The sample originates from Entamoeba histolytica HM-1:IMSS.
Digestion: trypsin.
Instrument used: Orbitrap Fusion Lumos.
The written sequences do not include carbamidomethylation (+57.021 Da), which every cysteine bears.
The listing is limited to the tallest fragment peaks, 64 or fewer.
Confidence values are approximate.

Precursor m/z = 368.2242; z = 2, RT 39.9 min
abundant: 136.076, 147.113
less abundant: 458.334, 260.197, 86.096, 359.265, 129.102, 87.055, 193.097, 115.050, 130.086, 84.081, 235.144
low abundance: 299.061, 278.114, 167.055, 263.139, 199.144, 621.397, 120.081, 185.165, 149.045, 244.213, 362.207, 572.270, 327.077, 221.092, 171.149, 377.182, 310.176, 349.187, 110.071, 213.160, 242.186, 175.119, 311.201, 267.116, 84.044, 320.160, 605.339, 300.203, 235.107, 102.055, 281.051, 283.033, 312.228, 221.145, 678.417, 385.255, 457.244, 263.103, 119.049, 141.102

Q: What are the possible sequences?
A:
1) GGYVVIK (near certain)

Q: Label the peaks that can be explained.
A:
147.11 → y1
260.20 → y2
359.27 → y3
458.33 → y4
621.40 → y5
311.20 → y5++
678.42 → y6
115.05 → b2
278.11 → b3
377.18 → b4
129.10 → y1-H2O
130.09 → y1-NH3
242.19 → y2-H2O
87.06 → a2
349.19 → a4
171.15 → int. VV-CO
185.17 → int. VI-CO
193.10 → int. GY-CO
199.14 → int. VV
213.16 → int. VI
221.09 → int. GY
235.14 → int. YV-CO
263.14 → int. YV
312.23 → int. VVI
320.16 → int. GYV
362.21 → int. YVV
84.08 → K-NH3 immonium
86.10 → L/I immonium
136.08 → Y immonium

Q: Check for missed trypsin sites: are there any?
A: Count: 0.